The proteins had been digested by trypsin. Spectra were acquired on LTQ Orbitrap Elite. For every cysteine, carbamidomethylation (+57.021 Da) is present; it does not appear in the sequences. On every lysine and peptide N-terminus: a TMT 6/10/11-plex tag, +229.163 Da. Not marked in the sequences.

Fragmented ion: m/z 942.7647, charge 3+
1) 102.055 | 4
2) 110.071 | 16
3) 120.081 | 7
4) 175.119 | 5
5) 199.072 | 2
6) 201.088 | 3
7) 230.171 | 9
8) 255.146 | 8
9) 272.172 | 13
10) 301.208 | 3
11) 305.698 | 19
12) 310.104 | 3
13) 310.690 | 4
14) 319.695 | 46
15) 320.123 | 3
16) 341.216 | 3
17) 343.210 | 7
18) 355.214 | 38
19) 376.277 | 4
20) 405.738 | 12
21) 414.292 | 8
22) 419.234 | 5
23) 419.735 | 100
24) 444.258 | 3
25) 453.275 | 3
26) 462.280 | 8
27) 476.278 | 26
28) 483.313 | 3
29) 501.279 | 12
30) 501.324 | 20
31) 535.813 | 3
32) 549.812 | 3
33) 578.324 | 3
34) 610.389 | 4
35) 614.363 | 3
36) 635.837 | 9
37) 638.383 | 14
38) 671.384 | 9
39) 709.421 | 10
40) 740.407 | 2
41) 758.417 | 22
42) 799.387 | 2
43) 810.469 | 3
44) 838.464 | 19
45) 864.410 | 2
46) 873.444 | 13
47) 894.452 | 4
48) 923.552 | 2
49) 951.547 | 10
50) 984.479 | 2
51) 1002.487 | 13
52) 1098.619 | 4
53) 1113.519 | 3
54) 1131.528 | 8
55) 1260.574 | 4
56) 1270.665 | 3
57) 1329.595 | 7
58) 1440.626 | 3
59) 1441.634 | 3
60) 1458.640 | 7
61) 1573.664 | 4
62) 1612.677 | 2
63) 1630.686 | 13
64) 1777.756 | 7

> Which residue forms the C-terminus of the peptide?
R, that is, arginine.

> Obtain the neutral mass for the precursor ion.
2825.272 Da, i.e. (m/z − 1.00728) × 3.

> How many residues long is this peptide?
The peptide is 24 residues long.

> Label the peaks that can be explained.
175.119 (y1) | 272.172 (y2) | 343.210 (y3) | 444.258 (y4) | 501.279 (y5) | 614.363 (y6) | 671.384 (y7) | 758.417 (y8) | 873.444 (y9) | 1002.487 (y10) | 1131.528 (y11) | 1260.574 (y12) | 301.208 (b1) | 414.292 (b2) | 501.324 (b3) | 638.383 (b4) | 319.695 (b4++) | 709.421 (b5) | 355.214 (b5++) | 838.464 (b6) | 419.735 (b6++) | 951.547 (b7) | 476.278 (b7++) | 1098.619 (b8) | 549.812 (b8++) | 578.324 (b9++) | 1270.665 (b10) | 635.837 (b10++) | 255.146 (y2-NH3) | 740.407 (y8-H2O) | 984.479 (y10-H2O) | 1113.519 (y11-H2O) | 1329.595 (y13-H3PO4) | 1458.640 (y14-H3PO4) | 1573.664 (y15-H3PO4) | 1630.686 (y16-H3PO4) | 1777.756 (y17-H3PO4) | 483.313 (b3-H2O) | 310.690 (b4-H2O++) | 799.387 (b13-H3PO4++) | 610.389 (a4) | 810.469 (a6) | 923.552 (a7) | 201.088 (int AE) | 320.123 (int FGD) | 102.055 (imm(E)) | 110.071 (imm(H)) | 120.081 (imm(F)) | 230.171 (tag ion)

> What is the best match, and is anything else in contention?
ALSHAELFGDES(+79.97)EEEDSGLGTAPR - almost certain, 99%

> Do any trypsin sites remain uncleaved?
None present.

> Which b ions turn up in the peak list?
b1, b2, b3, b4, b5, b6, b7, b8, b9 and b10.